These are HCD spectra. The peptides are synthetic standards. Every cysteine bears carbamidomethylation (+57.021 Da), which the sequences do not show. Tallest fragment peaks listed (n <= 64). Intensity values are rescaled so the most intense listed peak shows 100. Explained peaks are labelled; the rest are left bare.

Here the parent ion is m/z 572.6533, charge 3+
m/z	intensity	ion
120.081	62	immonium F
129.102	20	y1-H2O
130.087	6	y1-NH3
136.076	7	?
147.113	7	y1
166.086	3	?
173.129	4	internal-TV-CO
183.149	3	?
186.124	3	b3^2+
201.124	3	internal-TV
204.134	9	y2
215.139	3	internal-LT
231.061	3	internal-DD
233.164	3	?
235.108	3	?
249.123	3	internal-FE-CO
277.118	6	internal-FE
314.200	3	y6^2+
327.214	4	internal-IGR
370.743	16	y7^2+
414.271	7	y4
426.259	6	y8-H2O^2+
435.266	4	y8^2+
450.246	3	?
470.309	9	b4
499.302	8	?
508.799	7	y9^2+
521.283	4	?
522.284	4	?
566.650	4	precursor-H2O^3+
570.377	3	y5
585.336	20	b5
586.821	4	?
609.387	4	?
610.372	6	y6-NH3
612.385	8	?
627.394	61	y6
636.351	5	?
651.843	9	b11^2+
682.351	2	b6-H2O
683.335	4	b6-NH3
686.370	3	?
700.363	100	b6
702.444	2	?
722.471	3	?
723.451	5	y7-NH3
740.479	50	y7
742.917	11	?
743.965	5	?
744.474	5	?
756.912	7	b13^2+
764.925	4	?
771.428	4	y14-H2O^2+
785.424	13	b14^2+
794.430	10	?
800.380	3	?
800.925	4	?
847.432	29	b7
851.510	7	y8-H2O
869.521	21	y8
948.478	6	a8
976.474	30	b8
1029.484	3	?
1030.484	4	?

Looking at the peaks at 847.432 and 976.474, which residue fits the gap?
Delta = 129.042; match: glutamate (E) (residue mass 129.043).

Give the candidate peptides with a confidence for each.
RLTVDDFEIGRPLGK (99%)

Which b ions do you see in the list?
b3, b4, b5, b6, b7, b8, b11, b13 and b14.

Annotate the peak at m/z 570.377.
m/z 570.377 is labelled y5, which refers to the last 5 residues (RPLGK), charge 1+.

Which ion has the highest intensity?
The peak at m/z 700.363 is assigned to b6, which represents the first 6 residues (RLTVDD), charge 1+.

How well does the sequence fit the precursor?
Theoretical m/z = 572.6528, thus error = +0.8 ppm.